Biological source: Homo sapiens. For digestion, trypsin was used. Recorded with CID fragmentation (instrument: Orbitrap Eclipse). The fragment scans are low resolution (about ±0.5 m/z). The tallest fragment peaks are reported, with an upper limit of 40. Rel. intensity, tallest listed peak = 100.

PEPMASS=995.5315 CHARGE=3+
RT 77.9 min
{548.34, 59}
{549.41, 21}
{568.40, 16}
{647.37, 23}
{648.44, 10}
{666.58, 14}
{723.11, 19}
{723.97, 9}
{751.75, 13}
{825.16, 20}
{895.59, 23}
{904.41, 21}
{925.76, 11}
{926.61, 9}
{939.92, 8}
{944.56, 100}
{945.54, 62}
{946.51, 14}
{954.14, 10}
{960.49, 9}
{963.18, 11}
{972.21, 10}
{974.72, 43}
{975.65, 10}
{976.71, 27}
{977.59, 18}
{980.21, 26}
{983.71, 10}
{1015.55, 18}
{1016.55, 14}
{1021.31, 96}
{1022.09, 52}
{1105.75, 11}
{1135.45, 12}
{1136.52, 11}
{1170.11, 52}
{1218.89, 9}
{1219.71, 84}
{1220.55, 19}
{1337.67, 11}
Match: (+304.21)-LNDGHFM(+15.99)PVLGFGTYAPAEVPK(+304.21) (probable, 90%)
Formula: C126[13C]14H212N28[15N]4O37S; Theoretical neutral mass: 2983.5763 Da; Backbone bonds with an ion: 9 of 21; Neutral mass: 2983.573 Da
Fragment assignments:
m/z 548.34: y2
m/z 549.41: y2 13C
m/z 568.40: b7^2+
m/z 647.37: y3 or b3
m/z 666.58: b9^2+
m/z 723.11: b10^2+
m/z 751.75: b11^2+
m/z 825.16: b12^2+
m/z 904.41: b14^2+
m/z 925.76: y15^2+
m/z 944.56: y6
m/z 945.54: y6 13C
m/z 960.49: a6
m/z 1015.55: y7
m/z 1016.55: y7 13C
m/z 1021.31: b16^2+
m/z 1135.45: b7